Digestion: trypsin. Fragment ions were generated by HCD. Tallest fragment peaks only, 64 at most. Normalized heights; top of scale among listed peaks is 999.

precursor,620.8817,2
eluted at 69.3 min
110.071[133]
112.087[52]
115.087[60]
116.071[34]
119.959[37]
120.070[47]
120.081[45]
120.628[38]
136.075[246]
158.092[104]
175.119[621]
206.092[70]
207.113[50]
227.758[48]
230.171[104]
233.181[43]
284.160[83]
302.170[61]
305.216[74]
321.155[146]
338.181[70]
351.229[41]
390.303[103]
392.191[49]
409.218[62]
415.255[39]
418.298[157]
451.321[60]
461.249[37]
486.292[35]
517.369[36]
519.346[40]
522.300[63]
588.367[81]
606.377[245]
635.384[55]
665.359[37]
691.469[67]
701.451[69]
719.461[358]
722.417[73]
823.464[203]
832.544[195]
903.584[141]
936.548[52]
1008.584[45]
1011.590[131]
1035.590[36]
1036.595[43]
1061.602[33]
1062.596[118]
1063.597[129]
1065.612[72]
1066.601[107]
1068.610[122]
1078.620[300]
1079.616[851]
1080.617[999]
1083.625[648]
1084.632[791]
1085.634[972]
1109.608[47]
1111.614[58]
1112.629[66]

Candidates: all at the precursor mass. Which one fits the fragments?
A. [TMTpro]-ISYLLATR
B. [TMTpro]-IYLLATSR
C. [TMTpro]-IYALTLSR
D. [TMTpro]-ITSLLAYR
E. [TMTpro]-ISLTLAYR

Candidate D: [TMTpro]-ITSLLAYR.

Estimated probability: 0.99
Fragment matches:
112.09: Imm-R-NH3
136.08: Imm-Y
158.09: y1-NH3
175.12: y1
284.16: internal TSL-H2O
302.17: internal TSL
305.22: intact tag
321.16: y2-NH3
338.18: y2
390.30: a1
392.19: y3-NH3
409.22: y3
415.26: internal TSLL
418.30: b1
519.35: b2
522.30: y4
588.37: b3-H2O
606.38: b3
635.38: y5
691.47: a4
701.45: b4-H2O
719.46: b4
722.42: y6
823.46: y7
832.54: b5
903.58: b6